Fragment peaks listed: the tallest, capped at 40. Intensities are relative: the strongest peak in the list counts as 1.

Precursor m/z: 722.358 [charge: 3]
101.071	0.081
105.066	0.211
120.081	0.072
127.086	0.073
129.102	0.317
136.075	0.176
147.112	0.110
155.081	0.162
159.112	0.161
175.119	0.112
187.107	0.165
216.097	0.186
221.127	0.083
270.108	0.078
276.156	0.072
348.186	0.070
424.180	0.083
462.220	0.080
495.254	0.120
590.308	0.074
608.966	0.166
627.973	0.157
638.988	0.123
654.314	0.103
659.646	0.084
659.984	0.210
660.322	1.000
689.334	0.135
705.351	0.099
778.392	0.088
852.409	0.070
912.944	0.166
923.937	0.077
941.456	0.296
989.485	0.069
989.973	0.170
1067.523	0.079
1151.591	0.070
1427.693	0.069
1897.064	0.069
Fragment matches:
y1-H2O 129.102
imm. Y 136.075
y1 147.112
a2 159.112
b2 187.107
int PGD 270.108
y2 276.156
int PGPGD 424.180
y4 462.220
b6 495.254
y5 590.308
y17+++ 627.973
y18+++ 660.322
y19+++ 689.334
y12-H2O++ 705.351
y13++ 778.392
y16++ 912.944
y17++ 941.456
y18++ 989.973
y12 1427.693
Peptide call: VSPGPGDKPM(ox)ISVMYKGEEK [low, 50%]; else VSPGPGDKPMISVM(ox)YKGEEK [low, 45%]
Too few site-determining ions to place the modification firmly.
Protein's organism: Marchantia polymorpha | Precursor neutral mass: 2164.052 Da

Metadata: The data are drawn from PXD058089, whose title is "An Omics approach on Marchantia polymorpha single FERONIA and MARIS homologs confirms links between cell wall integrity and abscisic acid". The sample under study is from Marchantia polymorpha. The study compares Marchantia polymorpha knock-down mutants of the FERONIA homolog (Mpfer-1) and the MARIS homolog (Mpmri-1) with wild-type Tak-1 and Tak-2 by transcriptomics and proteomics. It asks how these cell wall integrity components regulate defense and abscisic acid responses. Conditions of this sample: run type: fraction series; material: thallus with rhizoids; pooled conditions: Tak-1, Tak-2, Mpfer-1, Mpmri-1; extract: strong cation exchange fractionation; fraction: SCX fraction 8. Proteins were digested with trypsin. Tandem mass spectra were obtained on Q Exactive Plus by means of HCD fragmentation.